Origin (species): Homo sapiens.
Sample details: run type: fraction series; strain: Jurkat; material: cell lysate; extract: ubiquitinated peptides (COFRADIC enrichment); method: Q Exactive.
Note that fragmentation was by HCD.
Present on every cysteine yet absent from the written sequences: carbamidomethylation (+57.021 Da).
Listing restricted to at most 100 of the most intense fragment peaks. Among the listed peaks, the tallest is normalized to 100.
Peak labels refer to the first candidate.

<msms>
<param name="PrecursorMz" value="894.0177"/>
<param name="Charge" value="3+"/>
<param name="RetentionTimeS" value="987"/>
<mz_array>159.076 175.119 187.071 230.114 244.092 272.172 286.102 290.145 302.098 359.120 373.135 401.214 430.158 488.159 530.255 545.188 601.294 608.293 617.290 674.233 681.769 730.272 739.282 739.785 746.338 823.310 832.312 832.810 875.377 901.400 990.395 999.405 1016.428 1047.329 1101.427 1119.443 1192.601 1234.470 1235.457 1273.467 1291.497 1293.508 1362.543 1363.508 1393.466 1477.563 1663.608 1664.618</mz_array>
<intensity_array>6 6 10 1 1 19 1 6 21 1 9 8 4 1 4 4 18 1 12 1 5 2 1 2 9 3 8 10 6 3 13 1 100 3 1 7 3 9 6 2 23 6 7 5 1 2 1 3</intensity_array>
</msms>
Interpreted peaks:
- y1, 175.119
- int DAG, 244.092
- y2, 272.172
- int EDG, 302.098
- int DAGD, 359.120
- int DGEA, 373.135
- y3, 401.214
- y4, 530.255
- y5, 617.290
- y12++, 681.769
- y13-H2O++, 730.272
- y13++, 739.282
- y13++ isotope, 739.785
- y6, 746.338
- y15-H2O++, 823.310
- y15++, 832.312
- y15++ isotope, 832.810
- y7, 875.377
- y8, 990.395
- b10-H2O, 999.405
- y9-H2O, 1101.427
- y9, 1119.443
- y10, 1234.470
- y11-H2O, 1273.467
- y11, 1291.497
- y12, 1362.543
- y13, 1477.563
- y15, 1663.608
Possible sequences: {"CEDGEAAGARDADAGDEDEESEEPR": 0.90}
Mods: only the fixed ones
Calculated monoisotopic mass: 2679.0111 Da
Error: +7.5 ppm
Bond coverage: 14 of 24
Source protein: Opioid growth factor receptor (OGFR, Q9NZT2)
Taxon: Homo sapiens
Residues whose order the peaks leave open: C1-R10, D11-A12